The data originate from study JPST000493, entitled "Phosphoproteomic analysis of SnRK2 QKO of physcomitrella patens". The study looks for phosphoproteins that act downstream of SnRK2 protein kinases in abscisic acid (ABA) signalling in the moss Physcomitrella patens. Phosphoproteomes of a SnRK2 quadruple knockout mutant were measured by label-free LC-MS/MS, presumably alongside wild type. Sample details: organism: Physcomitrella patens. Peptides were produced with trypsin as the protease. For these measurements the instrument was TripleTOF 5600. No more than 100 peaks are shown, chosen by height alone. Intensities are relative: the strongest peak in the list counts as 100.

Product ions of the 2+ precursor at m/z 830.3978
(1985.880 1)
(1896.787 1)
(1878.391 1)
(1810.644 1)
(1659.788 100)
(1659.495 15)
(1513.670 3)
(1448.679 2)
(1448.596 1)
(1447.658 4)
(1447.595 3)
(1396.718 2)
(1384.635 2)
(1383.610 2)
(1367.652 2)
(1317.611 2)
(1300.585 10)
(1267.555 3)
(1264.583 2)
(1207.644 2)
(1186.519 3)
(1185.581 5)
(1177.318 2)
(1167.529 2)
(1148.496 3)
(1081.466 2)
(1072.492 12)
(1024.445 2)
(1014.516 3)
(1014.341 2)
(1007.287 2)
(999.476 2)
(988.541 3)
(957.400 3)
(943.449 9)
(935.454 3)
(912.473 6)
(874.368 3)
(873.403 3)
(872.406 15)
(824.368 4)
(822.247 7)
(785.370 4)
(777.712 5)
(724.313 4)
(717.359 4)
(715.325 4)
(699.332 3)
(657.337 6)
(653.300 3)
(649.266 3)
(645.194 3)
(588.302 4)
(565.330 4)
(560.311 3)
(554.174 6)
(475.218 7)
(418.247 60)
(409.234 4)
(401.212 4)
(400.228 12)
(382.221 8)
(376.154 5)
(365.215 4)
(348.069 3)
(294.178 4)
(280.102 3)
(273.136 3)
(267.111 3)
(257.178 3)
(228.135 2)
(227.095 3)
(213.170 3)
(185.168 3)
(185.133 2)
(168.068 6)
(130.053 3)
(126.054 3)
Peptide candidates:
1. LVM[Oxidation]DLEASQYEAFK 75%
2. LVM[Oxidation]DLESAQYEAFK 25%
Neutral mass: 1658.781 Da
Fragment assignments for the first candidate: 294.178 = y2 | 365.215 = y3 | 657.337 = y5 | 785.370 = y6 | 872.406 = y7 | 943.449 = y8 | 1072.492 = y9 | 1185.581 = y10 | 1300.585 = y11 | 1447.658 = y12 | 724.313 = y12^2 | 475.218 = b4 | 588.302 = b5 | 717.359 = b6 | 1513.670 = b13 | 715.325 = y12-H2O^2 | 699.332 = b6-H2O | 185.168 = a2 | 560.311 = a5 | 1659.788 = parent | 376.154 = int M[Oxidation]DL | 873.403 = y7 M+1